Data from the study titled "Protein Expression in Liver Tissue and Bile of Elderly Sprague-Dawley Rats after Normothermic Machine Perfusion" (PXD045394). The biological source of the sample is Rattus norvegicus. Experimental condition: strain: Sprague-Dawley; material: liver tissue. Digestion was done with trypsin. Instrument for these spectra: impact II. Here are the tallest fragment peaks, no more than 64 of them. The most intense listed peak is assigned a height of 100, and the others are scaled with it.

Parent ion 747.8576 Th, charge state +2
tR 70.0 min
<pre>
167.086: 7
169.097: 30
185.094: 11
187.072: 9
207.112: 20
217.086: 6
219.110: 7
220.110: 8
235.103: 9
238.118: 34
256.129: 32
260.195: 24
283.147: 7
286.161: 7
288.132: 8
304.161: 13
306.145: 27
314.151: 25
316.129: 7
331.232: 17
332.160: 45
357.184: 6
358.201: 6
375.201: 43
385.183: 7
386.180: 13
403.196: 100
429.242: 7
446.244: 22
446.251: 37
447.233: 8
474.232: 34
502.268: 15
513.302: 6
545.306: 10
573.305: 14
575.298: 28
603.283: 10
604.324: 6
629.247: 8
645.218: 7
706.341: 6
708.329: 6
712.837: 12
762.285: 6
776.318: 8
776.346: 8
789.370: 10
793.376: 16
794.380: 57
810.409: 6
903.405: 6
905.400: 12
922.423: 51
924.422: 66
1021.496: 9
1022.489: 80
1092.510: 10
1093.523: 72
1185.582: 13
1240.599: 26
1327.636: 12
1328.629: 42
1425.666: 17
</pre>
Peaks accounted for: b2 (169.097), b3-H2O (238.118), b3 (256.129), y2 (260.195), internal-SFA-H2O (288.132), internal-SFA (306.145), internal-PSF-H2O (314.151), y3 (331.232), internal-PSF (332.160), a4 (375.201), b4-H2O (385.183), b4 (403.196), y4-NH3 (429.242), b5 (474.232), a6 (545.306), b6 (573.305), y5 (575.298), y6 (706.341), y7-NH3 (776.346), b8 (789.370), y7 (793.376), y8-NH3 (905.400), y8 (922.423), y9 (1021.496), y10 (1092.510)
Peptide: APSFAVESMEDALK, probability 0.99
Calculated mass: 1493.7072 Da; Precursor mass error: -4.4 ppm; Matched intensity: 47%; Backbone bonds with an ion: 10 of 13; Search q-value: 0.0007; From protein: Carbamoyl-phosphate synthase [ammonia], mitochondrial (Cps1, P07756); Residues: 562-575; Specificity: one end was not made by the enzyme; Residues the ladder does not order: A1-P2, E10-D11, L13-K14